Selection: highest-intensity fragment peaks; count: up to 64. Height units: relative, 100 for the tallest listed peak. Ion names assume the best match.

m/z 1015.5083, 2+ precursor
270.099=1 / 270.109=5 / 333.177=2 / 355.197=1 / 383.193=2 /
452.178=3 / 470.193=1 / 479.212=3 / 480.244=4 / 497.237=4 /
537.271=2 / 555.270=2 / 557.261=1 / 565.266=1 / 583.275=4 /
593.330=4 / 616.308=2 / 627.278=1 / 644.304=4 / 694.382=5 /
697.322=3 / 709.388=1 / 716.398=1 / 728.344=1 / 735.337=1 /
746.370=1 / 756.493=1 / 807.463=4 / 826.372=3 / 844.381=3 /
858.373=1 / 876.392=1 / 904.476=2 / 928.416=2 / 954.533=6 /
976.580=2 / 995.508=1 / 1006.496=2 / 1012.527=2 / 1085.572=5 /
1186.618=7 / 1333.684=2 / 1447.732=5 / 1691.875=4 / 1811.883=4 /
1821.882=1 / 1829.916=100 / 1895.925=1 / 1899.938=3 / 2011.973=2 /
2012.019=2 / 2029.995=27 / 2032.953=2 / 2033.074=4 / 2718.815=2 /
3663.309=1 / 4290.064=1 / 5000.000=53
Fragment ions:
- 1829.916: y16
- 2029.995: precursor
- 1186.618: y10
- 954.533: y8
- 694.382: y6
- 270.109: int(PGD)
- 1447.732: y12
- 1085.572: y9
- 480.244: y4
- 807.463: y7
- 583.275: b6
- 497.237: int(PGDIN)
- 644.304: int(PGDINF)
- 593.330: y5
- 826.372: b8-H2O
- 844.381: b8
- 452.178: b5-H2O
- 697.322: b7
- 1006.496: precursor-H2O^2
- 383.193: int(PGDI)
- 333.177: y3
- 1333.684: y11
- 928.416: b9-NH3
- 565.266: b6-H2O
- 470.193: b5
Shortlist:
#1 EAPGDINFTMFLTLFGEK | 80%
#2 EAPGDLNFTMFLTLFGEK | 15%

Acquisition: Organism: Adineta vaga. The sample: material: whole animal soluble protein extract. Proteins were subjected to digestion with trypsin. Note that the instrument was timsTOF Pro.